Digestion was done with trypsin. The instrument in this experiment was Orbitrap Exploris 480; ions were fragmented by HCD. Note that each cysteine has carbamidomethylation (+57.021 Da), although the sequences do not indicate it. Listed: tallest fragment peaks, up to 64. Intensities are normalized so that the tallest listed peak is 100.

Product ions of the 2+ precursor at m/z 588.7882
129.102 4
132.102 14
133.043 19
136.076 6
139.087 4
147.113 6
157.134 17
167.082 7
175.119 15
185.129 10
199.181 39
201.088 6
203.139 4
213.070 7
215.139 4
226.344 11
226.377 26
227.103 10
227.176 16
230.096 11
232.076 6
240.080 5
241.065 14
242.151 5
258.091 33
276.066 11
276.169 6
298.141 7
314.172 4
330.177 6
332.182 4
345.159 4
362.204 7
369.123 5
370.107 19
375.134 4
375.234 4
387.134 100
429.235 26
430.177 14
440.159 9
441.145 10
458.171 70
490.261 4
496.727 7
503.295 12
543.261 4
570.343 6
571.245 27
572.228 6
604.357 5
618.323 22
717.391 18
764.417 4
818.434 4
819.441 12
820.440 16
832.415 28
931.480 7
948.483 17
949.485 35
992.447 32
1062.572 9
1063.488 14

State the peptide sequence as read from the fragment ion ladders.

Precursor m/z 588.7882, charge 2+, neutral mass 1175.562 Da.

y ladder, read from the C-terminal end, beginning with water plus a proton (19.018):
y1 175.119: +156.101 = R
y2 276.169: +101.050 = T
y3 375.234: +99.065 = V
y4 503.295: +128.061 = Q
y5 618.323: +115.028 = D
y6 717.391: +99.068 = V
y7 832.415: +115.024 = D
y8 992.447: +160.032 = C(+57.02)
y9 1063.488: +71.041 = A
Difference between MH+ and the last y ion: 113.08 = L/I

b series, N-terminal residue first, counted from a proton (1.007):
b2 185.129: +184.122 = maybe A + L/I; order not shown
b3 345.159: +160.030 = C(+57.02)

Result: LACDVDQVTR, 1175.560 Da (calculated). The ladders do not distinguish L from I.

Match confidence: 0.99
Peak assignments: immonium C(cam) at 133.043, a2 at 157.134, y1 at 175.119, b2 at 185.129, y2 at 276.169, b3 at 345.159, internal CDV at 375.134, y3 at 375.234, y8 2+ at 496.727, y4 at 503.295, y5 at 618.323, y6 at 717.391, y7 at 832.415, y8 at 992.447, y9 at 1063.488